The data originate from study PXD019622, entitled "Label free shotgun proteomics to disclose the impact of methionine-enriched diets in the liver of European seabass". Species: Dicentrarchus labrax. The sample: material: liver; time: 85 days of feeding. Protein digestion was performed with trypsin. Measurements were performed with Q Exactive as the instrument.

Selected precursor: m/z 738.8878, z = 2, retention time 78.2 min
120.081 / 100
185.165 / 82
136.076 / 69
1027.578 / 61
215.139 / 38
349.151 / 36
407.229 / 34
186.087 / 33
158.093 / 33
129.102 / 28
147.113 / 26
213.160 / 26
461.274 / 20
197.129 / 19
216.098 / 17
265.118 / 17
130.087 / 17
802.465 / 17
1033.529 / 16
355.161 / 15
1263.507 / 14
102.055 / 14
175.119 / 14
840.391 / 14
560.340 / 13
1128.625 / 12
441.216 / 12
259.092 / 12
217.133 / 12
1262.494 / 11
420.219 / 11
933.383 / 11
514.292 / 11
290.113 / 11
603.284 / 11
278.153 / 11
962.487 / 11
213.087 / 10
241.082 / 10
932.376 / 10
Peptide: NAYTPQEIVGGISK 99%
Elemental formula: C65H105N17O22
Matched intensity: 43%
Backbone bonds with an ion: 7 of 13
Measured neutral mass: 1475.761 Da
Matched peaks: immonium E at 102.06, y1-H2O at 129.10, y1-NH3 at 130.09, immonium Y at 136.08, y1 at 147.11, a2 at 158.09, b2 at 186.09, b3 at 349.15, PQE internal at 355.16, y5 at 461.27, y10(2+) at 514.29, y6 at 560.34, y8 at 802.47, y10 at 1027.58, y11 at 1128.63